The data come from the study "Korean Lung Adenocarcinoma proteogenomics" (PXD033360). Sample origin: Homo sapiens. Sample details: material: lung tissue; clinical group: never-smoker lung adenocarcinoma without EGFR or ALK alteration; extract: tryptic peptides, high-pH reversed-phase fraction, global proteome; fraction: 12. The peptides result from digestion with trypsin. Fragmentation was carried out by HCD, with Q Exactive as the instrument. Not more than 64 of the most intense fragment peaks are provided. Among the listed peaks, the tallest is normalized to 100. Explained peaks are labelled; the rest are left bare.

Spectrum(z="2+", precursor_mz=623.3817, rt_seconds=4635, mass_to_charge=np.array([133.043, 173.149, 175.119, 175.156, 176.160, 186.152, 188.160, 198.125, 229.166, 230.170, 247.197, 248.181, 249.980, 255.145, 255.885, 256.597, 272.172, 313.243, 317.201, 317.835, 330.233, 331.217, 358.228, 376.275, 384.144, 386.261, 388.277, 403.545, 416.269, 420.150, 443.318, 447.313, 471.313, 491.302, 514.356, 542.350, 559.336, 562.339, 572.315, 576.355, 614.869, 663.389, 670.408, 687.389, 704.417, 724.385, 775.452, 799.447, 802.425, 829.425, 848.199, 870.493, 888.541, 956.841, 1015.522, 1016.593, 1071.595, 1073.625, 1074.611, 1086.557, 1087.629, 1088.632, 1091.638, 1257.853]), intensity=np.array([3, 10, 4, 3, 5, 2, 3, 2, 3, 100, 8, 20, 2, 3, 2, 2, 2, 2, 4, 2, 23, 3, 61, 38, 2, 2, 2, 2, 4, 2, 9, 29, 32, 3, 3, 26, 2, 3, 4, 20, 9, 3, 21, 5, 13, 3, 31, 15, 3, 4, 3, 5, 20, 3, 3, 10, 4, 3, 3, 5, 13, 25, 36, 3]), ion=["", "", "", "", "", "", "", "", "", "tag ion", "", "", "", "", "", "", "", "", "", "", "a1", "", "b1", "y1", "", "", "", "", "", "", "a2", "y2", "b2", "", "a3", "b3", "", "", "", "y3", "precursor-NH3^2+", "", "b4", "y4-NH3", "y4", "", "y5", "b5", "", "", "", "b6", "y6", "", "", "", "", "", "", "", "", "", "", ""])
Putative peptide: (tmt)-QLAQEAK(tmt)
Confidence: very strong, 99%
Competing matches: none found
Modified residues: a TMT 6/10/11-plex tag on the N-terminus and a TMT 6/10/11-plex tag on K7
Formula: C49[13C]8H98N12[15N]2O16
Calculated mass: 1244.7494 Da
Error: -0.5 ppm
Cleavages seen: 6 of 6
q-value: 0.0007
Protein's organism: Homo sapiens
Precursor neutral mass: 1244.749 Da
Order taken from the database: none